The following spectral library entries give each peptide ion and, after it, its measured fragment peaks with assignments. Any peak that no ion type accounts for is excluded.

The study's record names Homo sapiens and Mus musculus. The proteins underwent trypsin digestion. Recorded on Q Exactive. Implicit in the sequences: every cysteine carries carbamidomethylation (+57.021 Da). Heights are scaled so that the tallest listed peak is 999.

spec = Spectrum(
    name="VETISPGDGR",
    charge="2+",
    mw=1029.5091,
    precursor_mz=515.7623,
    m_z=[588.2747, 802.4061, 501.2422, 232.1406, 201.1237, 229.1184, 701.3620, 312.1555, 330.1664, 187.1441, 784.3933, 213.0874, 175.1195, 931.4526, 404.1880, 215.1393, 185.0926, 484.2166, 231.0974, 425.2386],
    RelativeIntensity=[999, 863, 728, 494, 459, 455, 292, 238, 200, 186, 115, 105, 77, 60, 58, 54, 54, 46, 45, 36],
    assignment=["y6", "y8", "y5", "y2", "a2", "b2", "y7", "b3-H2O", "b3", "internal-TI-CO", "y8-H2O", "internal-ET-H2O", "y1", "y9", "y4", "internal-TI", "internal-SP", "y5-NH3", "internal-ET", "b4-H2O"]
)
Match confidence: firm